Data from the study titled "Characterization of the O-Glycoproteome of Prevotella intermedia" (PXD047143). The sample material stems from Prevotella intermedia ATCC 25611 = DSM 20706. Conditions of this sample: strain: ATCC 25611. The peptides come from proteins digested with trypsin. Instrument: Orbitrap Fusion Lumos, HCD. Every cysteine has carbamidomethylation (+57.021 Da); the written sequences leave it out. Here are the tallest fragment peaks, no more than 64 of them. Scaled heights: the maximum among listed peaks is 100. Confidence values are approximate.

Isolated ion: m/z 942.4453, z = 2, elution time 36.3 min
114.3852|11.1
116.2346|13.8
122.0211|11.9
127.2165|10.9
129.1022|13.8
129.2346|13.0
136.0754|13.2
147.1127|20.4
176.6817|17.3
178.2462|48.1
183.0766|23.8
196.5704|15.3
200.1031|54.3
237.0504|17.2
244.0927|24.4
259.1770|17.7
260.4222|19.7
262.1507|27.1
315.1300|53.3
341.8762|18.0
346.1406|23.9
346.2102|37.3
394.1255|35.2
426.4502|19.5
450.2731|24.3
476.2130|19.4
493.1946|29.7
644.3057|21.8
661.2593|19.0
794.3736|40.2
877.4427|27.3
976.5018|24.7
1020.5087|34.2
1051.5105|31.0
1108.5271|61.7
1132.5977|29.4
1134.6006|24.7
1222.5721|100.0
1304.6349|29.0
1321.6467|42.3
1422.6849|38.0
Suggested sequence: AQDFTVNGGSLSETMAQK - almost certain
Modifications: none | Calculated mass: 1882.8731 Da | Precursor neutral mass: 1882.876 Da | Termini: one end was not made by the enzyme
Marked peaks:
114.3852|11.1 "?"
116.2346|13.8 "?"
122.0211|11.9 "?"
127.2165|10.9 "?"
129.1022|13.8 "y1-H2O"
129.2346|13.0 "?"
136.0754|13.2 "?"
147.1127|20.4 "y1"
176.6817|17.3 "?"
178.2462|48.1 "?"
183.0766|23.8 "b2-NH3"
196.5704|15.3 "?"
200.1031|54.3 "b2"
237.0504|17.2 "?"
244.0927|24.4 "internal QD"
259.1770|17.7 "?"
260.4222|19.7 "?"
262.1507|27.1 "?"
315.1300|53.3 "b3"
341.8762|18.0 "?"
346.1406|23.9 "?"
346.2102|37.3 "y3"
394.1255|35.2 "?"
426.4502|19.5 "?"
450.2731|24.3 "?"
476.2130|19.4 "?"
493.1946|29.7 "?"
644.3057|21.8 "b6-H2O"
661.2593|19.0 "?"
794.3736|40.2 "y7"
877.4427|27.3 "?"
976.5018|24.7 "?"
1020.5087|34.2 "?"
1051.5105|31.0 "y10"
1108.5271|61.7 "y11"
1132.5977|29.4 "?"
1134.6006|24.7 "?"
1222.5721|100.0 "y12"
1304.6349|29.0 "?"
1321.6467|42.3 "y13"
1422.6849|38.0 "y14"